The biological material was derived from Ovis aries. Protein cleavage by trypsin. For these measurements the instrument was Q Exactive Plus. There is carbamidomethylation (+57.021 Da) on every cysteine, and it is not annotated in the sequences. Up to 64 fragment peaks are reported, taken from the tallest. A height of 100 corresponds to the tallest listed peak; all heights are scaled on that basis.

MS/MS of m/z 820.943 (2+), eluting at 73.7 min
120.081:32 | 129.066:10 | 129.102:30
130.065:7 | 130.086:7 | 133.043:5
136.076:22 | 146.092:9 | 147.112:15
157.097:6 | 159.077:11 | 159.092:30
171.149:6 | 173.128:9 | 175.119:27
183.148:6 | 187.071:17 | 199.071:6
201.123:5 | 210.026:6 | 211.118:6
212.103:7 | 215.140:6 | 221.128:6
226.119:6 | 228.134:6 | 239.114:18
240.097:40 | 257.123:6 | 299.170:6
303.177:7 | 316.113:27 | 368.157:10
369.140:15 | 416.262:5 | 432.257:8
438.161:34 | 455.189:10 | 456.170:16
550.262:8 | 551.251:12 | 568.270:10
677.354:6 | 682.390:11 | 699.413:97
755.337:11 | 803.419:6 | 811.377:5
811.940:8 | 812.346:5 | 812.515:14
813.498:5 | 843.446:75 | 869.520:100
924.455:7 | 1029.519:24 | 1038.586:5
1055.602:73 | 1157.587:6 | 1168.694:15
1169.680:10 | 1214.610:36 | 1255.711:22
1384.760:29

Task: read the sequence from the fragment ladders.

For the precursor at m/z 820.943 in charge state 2+, the neutral mass is 1639.871 Da.

From the C-terminus, the y series, with water plus one proton (19.018) as its origin:
y1 175.119: +156.101 = R
y2 303.177: +128.058 = Q
y3 416.262: +113.085 = L/I
y(n) 699.413: +283.151 = possibly P + W
y(n) 869.520: +170.107 = possibly A + V, or G + L/I
y(n) 1055.602: +186.082 = W
y(n) 1168.694: +113.092 = L/I
y(n) 1255.711: +87.017 = S
y(n) 1384.760: +129.049 = E
The last y ion falls 256.12 short of MH+, which corresponds to a gap consistent with Q + Q

Sequence with mass gaps: {256.12}ESLW{170.107}{283.151}LQR. Read L as L or I.

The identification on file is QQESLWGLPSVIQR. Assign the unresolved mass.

QQ accounts for the 256.12 gap (calc. 256.117).
GL accounts for the 170.107 gap (calc. 170.106).
PSV accounts for the 283.151 gap (calc. 283.153).
The whole peptide comes to 1639.868 Da, against 1639.871 measured.

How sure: 0.99
Fragment assignments:
ion	m/z
y1 +R	175.119
y2 +Q	303.177
y3 +I	416.262
y6 +PSV	699.413
y8 +GL	869.520
y9 +W	1055.602
y10 +L	1168.694
y11 +S	1255.711
y12 +E	1384.760
b2 +QQ	257.123
y6-NH3	682.390
y9-NH3	1038.586
b2-H2O	239.114
b2-NH3	240.097
b3-H2O	368.157
b3-NH3	369.140
b4-H2O	455.189
b4-NH3	456.170
b5-H2O	568.270
b6-NH3	755.337
b7-H2O	811.377
b7-NH3	812.346
b8-H2O	924.455
precursor-H2O²⁺	811.940
int. SL-CO	173.128
int. SL	201.123
imm(W)	159.092
Looks chimeric with: DAEIGQWPWQGSLR (2+, m/z 821.90): b2 187.071, b3 316.113, y4 432.257, y7 843.446, y8 1029.519, y9 1157.587, y10 1214.610